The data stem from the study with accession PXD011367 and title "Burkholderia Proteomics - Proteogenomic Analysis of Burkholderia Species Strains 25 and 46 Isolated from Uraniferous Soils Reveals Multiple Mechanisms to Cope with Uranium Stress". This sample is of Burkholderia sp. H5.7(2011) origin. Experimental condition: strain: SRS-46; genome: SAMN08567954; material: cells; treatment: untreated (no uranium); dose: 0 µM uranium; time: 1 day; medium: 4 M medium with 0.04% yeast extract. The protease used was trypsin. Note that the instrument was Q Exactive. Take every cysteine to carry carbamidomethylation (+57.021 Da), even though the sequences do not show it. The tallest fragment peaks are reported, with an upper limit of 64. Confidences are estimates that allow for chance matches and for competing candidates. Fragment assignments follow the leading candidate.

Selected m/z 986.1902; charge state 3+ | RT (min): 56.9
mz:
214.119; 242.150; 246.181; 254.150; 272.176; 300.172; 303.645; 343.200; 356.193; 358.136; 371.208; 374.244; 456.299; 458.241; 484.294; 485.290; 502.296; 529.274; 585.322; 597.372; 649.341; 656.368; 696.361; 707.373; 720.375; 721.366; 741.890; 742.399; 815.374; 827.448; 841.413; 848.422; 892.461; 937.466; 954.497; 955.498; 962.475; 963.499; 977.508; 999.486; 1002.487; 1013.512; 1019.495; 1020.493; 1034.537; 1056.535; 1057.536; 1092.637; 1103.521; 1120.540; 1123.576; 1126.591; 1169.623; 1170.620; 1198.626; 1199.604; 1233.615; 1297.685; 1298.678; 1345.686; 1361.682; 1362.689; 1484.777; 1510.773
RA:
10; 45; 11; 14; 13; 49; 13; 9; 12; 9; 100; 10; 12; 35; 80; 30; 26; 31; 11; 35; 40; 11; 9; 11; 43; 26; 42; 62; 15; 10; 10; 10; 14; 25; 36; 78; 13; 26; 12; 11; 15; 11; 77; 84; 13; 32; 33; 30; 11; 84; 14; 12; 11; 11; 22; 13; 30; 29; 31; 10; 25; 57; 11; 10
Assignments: no assignments
ID: unassigned